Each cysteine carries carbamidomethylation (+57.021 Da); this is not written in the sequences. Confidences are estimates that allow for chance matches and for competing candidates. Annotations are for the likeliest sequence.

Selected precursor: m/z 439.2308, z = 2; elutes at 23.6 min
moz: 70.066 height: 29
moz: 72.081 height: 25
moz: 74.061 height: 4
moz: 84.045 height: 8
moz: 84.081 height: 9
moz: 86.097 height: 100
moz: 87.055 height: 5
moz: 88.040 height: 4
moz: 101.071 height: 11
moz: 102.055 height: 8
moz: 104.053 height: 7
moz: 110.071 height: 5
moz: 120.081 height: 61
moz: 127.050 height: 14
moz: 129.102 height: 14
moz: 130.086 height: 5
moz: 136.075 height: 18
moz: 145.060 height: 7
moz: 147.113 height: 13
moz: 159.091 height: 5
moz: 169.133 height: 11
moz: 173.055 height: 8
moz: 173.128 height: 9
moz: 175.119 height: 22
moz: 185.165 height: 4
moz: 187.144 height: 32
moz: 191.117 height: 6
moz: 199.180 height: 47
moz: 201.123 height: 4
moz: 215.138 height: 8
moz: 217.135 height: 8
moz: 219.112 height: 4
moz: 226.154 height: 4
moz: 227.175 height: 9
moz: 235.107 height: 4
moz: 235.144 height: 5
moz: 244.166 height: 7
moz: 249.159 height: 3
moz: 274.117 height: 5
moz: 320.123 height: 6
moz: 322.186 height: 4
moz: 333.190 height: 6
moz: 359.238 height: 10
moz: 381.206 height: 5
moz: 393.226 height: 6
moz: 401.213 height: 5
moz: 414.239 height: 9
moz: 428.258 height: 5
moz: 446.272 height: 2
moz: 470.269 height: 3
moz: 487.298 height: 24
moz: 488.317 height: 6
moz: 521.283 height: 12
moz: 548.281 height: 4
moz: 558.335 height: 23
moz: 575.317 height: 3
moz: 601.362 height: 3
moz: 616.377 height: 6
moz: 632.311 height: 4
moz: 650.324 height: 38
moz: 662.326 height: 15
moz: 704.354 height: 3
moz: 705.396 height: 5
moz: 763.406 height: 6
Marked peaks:
- 175.119: y1 +R
- 359.238: y3 +AL
- 487.298: y4 +Q
- 558.335: y5 +A
- 705.396: y6 +F
- 173.055: b2 +GD
- 320.123: b3 +F
- 470.269: y4-NH3
- 145.060: a2
- 84.045: immonium Q-NH3
- 86.097: immonium L/I
- 88.040: immonium D
- 101.071: immonium Q
- 120.081: immonium F
Top candidate: GDFAQALR (very strong, 99%)
Mods: none
Chemical formula: C38H60N12O12
Mass error: +1.9 ppm
Bonds covered: 5 of 7
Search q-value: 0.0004
Protein: MICOS complex subunit MIC60 (NEZAVI_LOCUS7205, A0A9P0H8N2)
Order taken from the database: G1-D2, A6-L7

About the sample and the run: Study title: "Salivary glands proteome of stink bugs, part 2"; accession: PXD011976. Sample species: Nezara viridula. Digestion: trypsin. Mass spectrometer used: Q Exactive Plus.